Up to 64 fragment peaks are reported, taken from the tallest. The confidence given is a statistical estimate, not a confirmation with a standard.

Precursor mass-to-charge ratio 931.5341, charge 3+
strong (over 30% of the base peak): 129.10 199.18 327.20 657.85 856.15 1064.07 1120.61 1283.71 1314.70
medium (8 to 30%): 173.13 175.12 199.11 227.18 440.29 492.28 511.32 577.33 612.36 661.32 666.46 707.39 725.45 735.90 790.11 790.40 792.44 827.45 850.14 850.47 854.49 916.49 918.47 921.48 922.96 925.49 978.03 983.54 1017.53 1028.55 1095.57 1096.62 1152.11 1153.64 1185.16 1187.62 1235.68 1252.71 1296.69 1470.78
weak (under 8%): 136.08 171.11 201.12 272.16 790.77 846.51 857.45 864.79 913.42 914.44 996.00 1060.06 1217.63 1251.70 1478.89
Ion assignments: 175.12 y1 | 661.32 y5 | 918.47 y7 | 1017.53 y8 | 1314.70 y11 | 657.85 y11(2+) | 707.39 y12(2+) | 1470.78 y13 | 735.90 y13(2+) | 792.44 y14(2+) | 921.48 y16(2+) | 978.03 y17(2+) | 1028.55 y18(2+) | 1064.07 y19(2+) | 1120.61 y20(2+) | 1283.71 y23(2+) | 856.15 y23(3+) | 227.18 b2 | 1478.89 b14 | 1296.69 y11-18 | 199.18 a2 | 171.11 LG internal | 173.13 TV-28 internal | 199.11 PT internal | 201.12 TV internal | 327.20 PTK internal | 440.29 IPTK internal | 511.32 PTKIA internal
Likeliest peptide: LIPTKIATLEELGVPTVVKEFAHMR
Confidence in the match: 99%
Formula: C128H214N32O35S
Theoretical neutral mass: 2791.5670 Da
Mass error: +4.8 ppm
Explained intensity: 65%
Cleavages seen: 14 of 24
Source protein: Twitching motility protein (Amuc_0166, B2ULW6)
Location: 99-123
Organism: Akkermansia muciniphila
Precursor neutral mass: 2791.580 Da
Order not fixed by the main ion series: P3-K5, P15-V17, K19-E20, F21-M24

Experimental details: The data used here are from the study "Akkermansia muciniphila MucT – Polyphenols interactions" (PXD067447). The sample material stems from Akkermansia muciniphila ATCC BAA-835. Recorded for this sample: strain: MucT (ATCC BAA-835); material: cells; medium: basal medium; treatment: vehicle control; time: 21 h. Proteins were proteolysed with trypsin. Instrument: Orbitrap Exploris 480; fragmentation: HCD.